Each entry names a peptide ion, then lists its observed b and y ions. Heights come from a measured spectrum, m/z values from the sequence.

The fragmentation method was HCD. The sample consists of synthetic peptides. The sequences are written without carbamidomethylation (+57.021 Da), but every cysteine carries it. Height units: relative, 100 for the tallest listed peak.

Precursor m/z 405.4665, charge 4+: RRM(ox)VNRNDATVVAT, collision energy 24
(120.066, 41) [y1] (191.103, 12) [y2] (353.514, 12) [b8^3] (377.193, 2) [b9^3] (410.876, 24) [b10^3]
(443.898, 89) [b11^3] (472.254, 1) [b7^2] (476.921, 100) [b12^3] (500.600, 46) [b13^3] (529.767, 2) [b8^2]
(615.810, 4) [b10^2] (665.344, 46) [b11^2] (714.878, 14) [b12^2]

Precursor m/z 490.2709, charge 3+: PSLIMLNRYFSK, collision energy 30
(147.113, 17) [y1] (185.092, 28) [b2] (234.145, 24) [y2] (298.176, 13) [b3] (381.213, 6) [y3]
(411.260, 8) [b4] (463.268, 7) [b8^2] (464.256, 7) [y7^2] (529.776, 33) [y8^2] (542.301, 3) [b5]
(544.277, 3) [y4] (544.800, 3) [b9^2] (586.318, 51) [y9^2] (642.860, 40) [y10^2] (686.376, 100) [y11^2]
(700.378, 5) [y5] (814.421, 11) [y6] (927.505, 20) [y7] (1058.545, 29) [y8] (1171.629, 8) [y9]

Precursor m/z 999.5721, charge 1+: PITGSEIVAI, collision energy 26
(211.144, 4) [b2] (312.192, 9) [b3] (369.213, 4) [b4] (456.245, 10) [b5] (585.288, 66) [b6]
(698.372, 96) [b7] (789.435, 5) [y8] (797.440, 100) [b8] (868.477, 57) [b9]

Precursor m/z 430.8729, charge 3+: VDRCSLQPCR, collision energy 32
(175.119, 19) [y1] (215.103, 1) [b2] (216.605, 11) [y3^2] (309.637, 3) [b5^2] (335.150, 9) [y2]
(366.179, 1) [b6^2] (371.204, 3) [b3] (432.202, 100) [y3] (531.234, 3) [b4] (538.758, 6) [y8^2]
(560.261, 16) [y4] (596.271, 12) [y9^2] (618.266, 26) [b5] (673.345, 2) [y5] (731.350, 21) [b6]
(859.409, 3) [b7]